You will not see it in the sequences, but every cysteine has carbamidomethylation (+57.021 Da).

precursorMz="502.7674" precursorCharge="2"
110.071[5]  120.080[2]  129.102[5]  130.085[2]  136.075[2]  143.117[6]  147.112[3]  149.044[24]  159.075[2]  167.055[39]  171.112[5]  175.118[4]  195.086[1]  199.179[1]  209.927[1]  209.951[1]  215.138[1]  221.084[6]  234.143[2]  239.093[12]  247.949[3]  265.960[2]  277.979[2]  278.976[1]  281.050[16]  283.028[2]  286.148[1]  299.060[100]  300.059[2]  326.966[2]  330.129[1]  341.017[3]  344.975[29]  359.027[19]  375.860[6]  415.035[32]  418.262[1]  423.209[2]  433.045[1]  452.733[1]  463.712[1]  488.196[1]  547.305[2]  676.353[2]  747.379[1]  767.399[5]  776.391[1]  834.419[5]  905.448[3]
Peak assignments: y1-H2O = 129.10 | y1-NH3 = 130.09 | a2 = 143.12 | y1 = 147.11 | b2 = 171.11 | y2 = 234.14 | y4 = 418.26 | y5 = 547.31 | y6 = 676.35 | y7 = 747.38 | y8 = 834.42 | y9 = 905.45
Peptide: VASAEEALSK 0.90
Theoretical neutral mass: 1003.5186 Da; Matched intensity: 10%; Bonds covered: 8 of 9; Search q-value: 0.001; Stretches of unproven order: A7-L8

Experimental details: Digestion enzyme: trypsin. Spectra from Q Exactive HF-X.